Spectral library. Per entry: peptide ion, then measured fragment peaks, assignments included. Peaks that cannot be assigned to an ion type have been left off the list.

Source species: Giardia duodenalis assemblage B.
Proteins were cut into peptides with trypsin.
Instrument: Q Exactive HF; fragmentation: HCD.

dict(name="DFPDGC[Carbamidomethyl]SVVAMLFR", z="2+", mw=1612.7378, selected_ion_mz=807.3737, peaks=[(120.081, 32, "immonium F"), (133.043, 5, "immonium C(cam)"), (175.119, 26, "y1"), (185.092, 21, "internal PD-CO"), (213.087, 50, "internal PD"), (235.107, 72, "a2"), (263.102, 13, "b2"), (270.108, 24, "internal PDG"), (305.161, 6, "y2-NH3"), (322.187, 17, "y2"), (430.139, 26, "internal PDGC[Carbamidomethyl]"), (435.273, 16, "y3"), (517.171, 7, "internal PDGC[Carbamidomethyl]S"), (566.312, 21, "y4"), (616.238, 8, "internal PDGC[Carbamidomethyl]SV"), (637.348, 57, "y5"), (667.326, 8, "y12-H2O++"), (676.328, 100, "y12++"), (736.418, 73, "y6"), (835.487, 29, "y7"), (922.517, 59, "y8"), (1082.552, 21, "y9"), (1139.572, 55, "y10"), (1254.598, 45, "y11"), (1351.645, 38, "y12")])
P(correct): 99%

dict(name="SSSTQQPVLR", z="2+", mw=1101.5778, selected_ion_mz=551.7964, peaks=[(84.045, 7, "immonium Q-NH3"), (86.097, 56, "immonium L/I"), (101.071, 11, "immonium Q"), (147.076, 26, "a2"), (157.061, 9, "b2-H2O"), (161.092, 6, "internal ST-CO"), (171.076, 9, "internal ST-H2O"), (175.071, 28, "b2"), (175.119, 28, "y1"), (189.087, 6, "internal ST"), (230.115, 10, "internal TQ"), (244.092, 18, "b3-H2O"), (257.124, 6, "internal QQ"), (288.203, 8, "y2"), (299.135, 10, "internal STQ-H2O"), (317.143, 4, "internal STQ"), (345.140, 10, "b4-H2O"), (484.324, 100, "y4"), (595.355, 9, "y5-NH3"), (612.382, 57, "y5"), (723.413, 8, "y6-NH3"), (740.439, 33, "y6"), (841.485, 20, "y7"), (928.515, 21, "y8")])
P(correct): 99%